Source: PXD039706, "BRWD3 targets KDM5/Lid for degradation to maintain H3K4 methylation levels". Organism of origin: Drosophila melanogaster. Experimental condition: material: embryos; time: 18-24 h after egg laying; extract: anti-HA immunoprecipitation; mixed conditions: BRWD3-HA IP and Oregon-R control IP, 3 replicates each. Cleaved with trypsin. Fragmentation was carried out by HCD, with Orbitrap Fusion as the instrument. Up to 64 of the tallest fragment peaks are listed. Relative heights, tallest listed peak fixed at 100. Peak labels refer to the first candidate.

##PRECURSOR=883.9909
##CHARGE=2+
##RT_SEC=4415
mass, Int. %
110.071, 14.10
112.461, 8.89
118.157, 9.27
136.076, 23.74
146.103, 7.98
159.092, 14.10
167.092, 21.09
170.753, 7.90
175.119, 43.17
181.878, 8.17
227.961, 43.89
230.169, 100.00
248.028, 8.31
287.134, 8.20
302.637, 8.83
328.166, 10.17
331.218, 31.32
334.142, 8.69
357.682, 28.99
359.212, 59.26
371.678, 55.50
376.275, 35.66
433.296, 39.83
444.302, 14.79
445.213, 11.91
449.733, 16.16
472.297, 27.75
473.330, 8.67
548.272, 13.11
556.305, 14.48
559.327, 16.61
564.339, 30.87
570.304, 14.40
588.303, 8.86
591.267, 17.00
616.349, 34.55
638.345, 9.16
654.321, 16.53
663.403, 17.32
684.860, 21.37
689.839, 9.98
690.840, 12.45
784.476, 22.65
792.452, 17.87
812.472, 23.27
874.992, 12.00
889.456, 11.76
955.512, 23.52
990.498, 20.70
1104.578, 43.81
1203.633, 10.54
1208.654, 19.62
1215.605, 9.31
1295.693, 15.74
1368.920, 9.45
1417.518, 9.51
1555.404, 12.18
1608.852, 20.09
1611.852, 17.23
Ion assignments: {"Imm-Y": 136.076, "whole tag": 230.169, "a1": 331.218, "b1": 359.212, "y1": 376.275, "y2": 433.296, "a2": 444.302, "b2": 472.297, "b3": 559.327, "y3": 564.339, "internal PVYEV": 588.303, "b4": 616.349, "y4": 663.403, "a6": 784.476, "y5": 792.452, "b6": 812.472, "precursor-H2O++": 874.992, "y6": 955.512, "b8": 1104.578, "b9": 1203.633, "y9": 1208.654, "y10": 1295.693}
Peptide: (+229.16)-EISGPVYEVMGK(+229.16)
Confidence in the match: very strong, 99%
Modified residues: a TMT 6/10/11-plex tag on the N-terminus and a TMT 6/10/11-plex tag on K12
Precursor error: -1.0 ppm
Share of listed intensity explained: 52%
Neutral mass: 1765.967 Da
Residues whose order the peaks leave open: P5-V6